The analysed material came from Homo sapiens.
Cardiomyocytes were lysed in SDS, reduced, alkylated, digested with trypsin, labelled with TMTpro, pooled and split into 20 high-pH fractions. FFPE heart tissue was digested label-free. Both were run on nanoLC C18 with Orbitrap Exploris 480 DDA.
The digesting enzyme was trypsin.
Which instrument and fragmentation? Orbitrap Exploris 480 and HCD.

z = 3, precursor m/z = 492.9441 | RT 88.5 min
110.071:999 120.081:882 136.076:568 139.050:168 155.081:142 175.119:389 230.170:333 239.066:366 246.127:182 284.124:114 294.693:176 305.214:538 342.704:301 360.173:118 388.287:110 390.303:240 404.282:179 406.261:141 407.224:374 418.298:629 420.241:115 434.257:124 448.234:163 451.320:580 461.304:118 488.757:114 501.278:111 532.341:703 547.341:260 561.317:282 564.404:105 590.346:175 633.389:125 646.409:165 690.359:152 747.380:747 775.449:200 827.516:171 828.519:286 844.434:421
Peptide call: (tmtpro)-LNTPGELC(cam)IR (prob. 99%)
Precursor error: +0.9 ppm | Backbone bonds with an ion: 8 of 9 | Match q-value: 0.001 | Residues the ladder does not order: C8-I9
Annotated peaks:
110.071 999 none
120.081 882 none
136.076 568 none
139.050 168 none
155.081 142 none
175.119 389 y1
230.170 333 none
239.066 366 none
246.127 182 none
284.124 114 internal-PGE
294.693 176 none
305.214 538 whole tag
342.704 301 none
360.173 118 none
388.287 110 none
390.303 240 a1
404.282 179 none
406.261 141 none
407.224 374 none
418.298 629 b1
420.241 115 none
434.257 124 none
448.234 163 y3
451.320 580 none
461.304 118 none
488.757 114 none
501.278 111 none
532.341 703 b2
547.341 260 none
561.317 282 y4
564.404 105 none
590.346 175 none
633.389 125 b3
646.409 165 none
690.359 152 y5
747.380 747 y6
775.449 200 none
827.516 171 none
828.519 286 none
844.434 421 y7